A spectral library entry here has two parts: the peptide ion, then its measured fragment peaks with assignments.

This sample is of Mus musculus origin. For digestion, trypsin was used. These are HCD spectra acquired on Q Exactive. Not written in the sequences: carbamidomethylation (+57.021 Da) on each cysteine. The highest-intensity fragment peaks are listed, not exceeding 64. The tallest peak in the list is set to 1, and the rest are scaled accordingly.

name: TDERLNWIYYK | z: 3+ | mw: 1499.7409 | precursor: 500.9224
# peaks
1471.591 : 0.060
915.416 : 0.058 = b7
895.445 : 0.120
894.440 : 0.097
785.388 : 0.588
784.383 : 0.150
767.388 : 0.053
729.349 : 0.143 = b6
700.353 : 0.218 = y10^2+
670.365 : 0.088
669.355 : 0.053
643.849 : 0.049
642.837 : 0.128 = y9^2+
586.326 : 0.060 = y4
572.793 : 0.091
571.289 : 0.085
537.276 : 0.070
495.575 : 0.049
491.215 : 0.047
482.729 : 0.132
474.252 : 0.065
473.242 : 0.255 = y3
447.725 : 0.105
447.221 : 0.051
442.252 : 0.129
441.249 : 0.091
438.959 : 0.051
378.691 : 0.051
369.249 : 0.076
344.144 : 0.134
341.253 : 0.061
310.175 : 0.267 = y2
299.139 : 0.107
294.181 : 0.148
277.153 : 0.049
256.165 : 0.136
246.692 : 0.049
235.107 : 0.051
217.081 : 0.092 = b2
215.139 : 0.057
215.103 : 0.118
214.119 : 0.167
199.181 : 0.048
189.086 : 0.079 = a2
187.107 : 0.100
186.123 : 1.000
185.128 : 0.115
175.119 : 0.081
171.076 : 0.101
169.096 : 0.219
159.091 : 0.303 = Imm-W
157.133 : 0.079
147.112 : 0.423 = y1
145.098 : 0.057
143.118 : 0.075
141.102 : 0.161
136.075 : 0.361 = Imm-Y
130.086 : 0.197 = y1-NH3
130.065 : 0.111
129.102 : 0.408 = y1-H2O
129.066 : 0.102
127.086 : 0.142
120.081 : 0.245
110.071 : 0.053
ID confidence: high, 99%